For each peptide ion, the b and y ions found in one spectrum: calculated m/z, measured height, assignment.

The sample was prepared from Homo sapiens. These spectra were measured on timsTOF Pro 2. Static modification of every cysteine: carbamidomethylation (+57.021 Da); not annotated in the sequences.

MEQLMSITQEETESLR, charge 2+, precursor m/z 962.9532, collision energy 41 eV
```text
288.2030/44 y2
375.2350/20 y3
389.1489/45 b3
502.2330/61 b4
504.2776/40 y4
605.3253/88 y5
633.2735/46 b5
720.3055/67 b6
734.3679/62 y6
863.4105/48 y7
934.4373/9 b8
991.4691/36 y8
1092.5167/100 y9
1205.6008/54 y10
1292.6328/26 y11
1320.5811/8 b11
1423.6733/38 y12
1664.8159/8 y14
```

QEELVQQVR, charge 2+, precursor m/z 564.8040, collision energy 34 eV
```text
387.1510/18 b3
402.2459/15 y3
500.2351/14 b4
530.3045/42 y4
629.3729/100 y5
742.4570/46 y6
871.4996/26 y7
1000.5422/20 y8
```

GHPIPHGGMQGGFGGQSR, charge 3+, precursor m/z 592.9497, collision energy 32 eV
```text
348.6824/44 b7^2
405.2245/58 b4
447.2148/24 y9^2
447.2310/9 y4
502.2773/16 b5
504.2525/26 y5
506.7427/66 b10^2
535.2534/42 b11^2
563.7642/26 b12^2
638.2860/57 y13^2
651.3209/23 y6
686.8124/71 y14^2
708.3423/45 y7
743.3544/20 y15^2
753.3791/32 b8
765.3638/37 y8
791.8808/100 y16^2
884.4196/27 b9
893.4224/10 y9
1024.4629/29 y10
1081.4844/28 y11
1138.5059/27 y12
1372.6176/19 y14
1485.7015/30 y15
```

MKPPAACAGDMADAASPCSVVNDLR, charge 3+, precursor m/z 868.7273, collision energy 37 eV
```text
517.2729/44 y4
530.2662/89 y9^2
573.7822/65 y10^2
616.3413/100 y5
658.7752/66 b13^2
694.2938/67 b14^2
773.3284/51 b16^2
802.4418/65 y7
827.3903/67 b8
945.3861/65 b19^2
999.4387/41 b10
1059.5251/18 y9
1130.4791/18 b11
1146.5571/22 y10
1217.5942/33 y11
1288.6315/61 y12
1545.6494/28 b16
```

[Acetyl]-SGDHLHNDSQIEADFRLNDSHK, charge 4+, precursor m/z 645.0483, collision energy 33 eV
```text
345.1537/60 b6^2
371.2037/39 y3
402.1752/45 b7^2
439.1572/34 b4
459.6887/46 b8^2
503.2047/57 b9^2
508.7672/48 y8^2
552.2413/51 b5
567.2339/39 b10^2
600.2736/10 y5
601.7993/31 y10^2
623.7760/28 b11^2
666.3206/100 y11^2
688.2973/37 b12^2
689.3002/24 b6
713.3577/16 y6
722.8626/31 y12^2
781.3293/31 b14^2
786.8919/23 y13^2
803.3431/34 b7
830.4079/28 y14^2
887.9214/33 y15^2
918.3701/30 b8
932.9141/41 b16^2
944.9428/35 y16^2
1005.4020/30 b9
1013.4723/26 y17^2
1046.4775/21 b18^2
1131.5542/10 y9
1133.4607/68 b10
1147.5071/31 b20^2
```